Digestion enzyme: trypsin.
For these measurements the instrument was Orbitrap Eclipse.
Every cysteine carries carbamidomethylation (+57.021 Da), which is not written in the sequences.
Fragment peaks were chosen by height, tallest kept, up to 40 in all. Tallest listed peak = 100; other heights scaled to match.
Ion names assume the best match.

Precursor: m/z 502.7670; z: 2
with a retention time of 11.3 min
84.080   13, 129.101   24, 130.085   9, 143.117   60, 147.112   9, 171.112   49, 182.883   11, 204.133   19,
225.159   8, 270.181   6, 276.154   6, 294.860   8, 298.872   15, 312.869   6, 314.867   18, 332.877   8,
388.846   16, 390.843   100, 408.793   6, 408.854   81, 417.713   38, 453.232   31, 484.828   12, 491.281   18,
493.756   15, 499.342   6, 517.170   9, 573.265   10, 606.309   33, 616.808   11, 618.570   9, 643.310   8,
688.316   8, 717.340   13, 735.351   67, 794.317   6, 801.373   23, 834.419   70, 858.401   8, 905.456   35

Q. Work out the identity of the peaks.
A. 147.112 -> y1 +K, 276.154 -> y2 +E, 491.281 -> y4 +SK, 606.309 -> y5 +D, 735.351 -> y6 +E, 834.419 -> y7 +V, 417.713 -> y7^2+, 905.456 -> y8 +A, 453.232 -> y8^2+, 171.112 -> b2 +VA, 270.181 -> b3 +V, 129.101 -> y1-H2O, 130.085 -> y1-NH3, 717.340 -> y6-H2O, 143.117 -> a2, 493.756 -> prec-H2O^2+, 84.080 -> imm K-NH3

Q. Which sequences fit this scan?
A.
1. VAVEDSKEK	99%

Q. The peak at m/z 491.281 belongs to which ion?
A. The m/z 491.281 peak is y4, meaning the last 4 residues (SKEK), charge 1+.

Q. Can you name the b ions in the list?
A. b2 and b3.

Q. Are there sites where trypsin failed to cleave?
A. 1 missed: after K7.